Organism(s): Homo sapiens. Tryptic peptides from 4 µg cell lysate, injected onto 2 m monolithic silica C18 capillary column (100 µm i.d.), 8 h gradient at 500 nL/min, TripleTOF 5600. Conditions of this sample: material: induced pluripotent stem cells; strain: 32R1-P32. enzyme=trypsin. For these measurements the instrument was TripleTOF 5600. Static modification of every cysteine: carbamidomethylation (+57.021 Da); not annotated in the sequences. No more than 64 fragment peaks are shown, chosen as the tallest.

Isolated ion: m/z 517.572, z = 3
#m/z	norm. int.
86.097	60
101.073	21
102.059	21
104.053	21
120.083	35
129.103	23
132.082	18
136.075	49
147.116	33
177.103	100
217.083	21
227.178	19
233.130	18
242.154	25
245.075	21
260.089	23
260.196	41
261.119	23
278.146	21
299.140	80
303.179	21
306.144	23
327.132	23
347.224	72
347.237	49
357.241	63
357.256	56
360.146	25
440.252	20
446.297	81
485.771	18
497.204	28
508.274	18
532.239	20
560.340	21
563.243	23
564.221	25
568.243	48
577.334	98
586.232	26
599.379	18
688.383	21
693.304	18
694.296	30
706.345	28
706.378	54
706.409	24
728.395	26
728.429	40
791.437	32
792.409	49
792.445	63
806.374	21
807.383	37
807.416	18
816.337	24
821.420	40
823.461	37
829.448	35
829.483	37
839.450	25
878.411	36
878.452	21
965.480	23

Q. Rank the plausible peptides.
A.
1. YYTSASGDEMVSLK	firm, 99%

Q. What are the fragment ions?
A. y1 147.116 | y2 260.196 | y3 347.224 | y4 446.297 | y5 577.334 | y6 706.378 | y7 821.420 | b2 327.132 | y1-H2O 129.103 | y6-H2O 688.383 | b4-H2O 497.204 | b5-H2O 568.243 | a2 299.140 | internal SGD 260.089 | imm. L/I 86.097 | imm. M 104.053 | imm. Y 136.075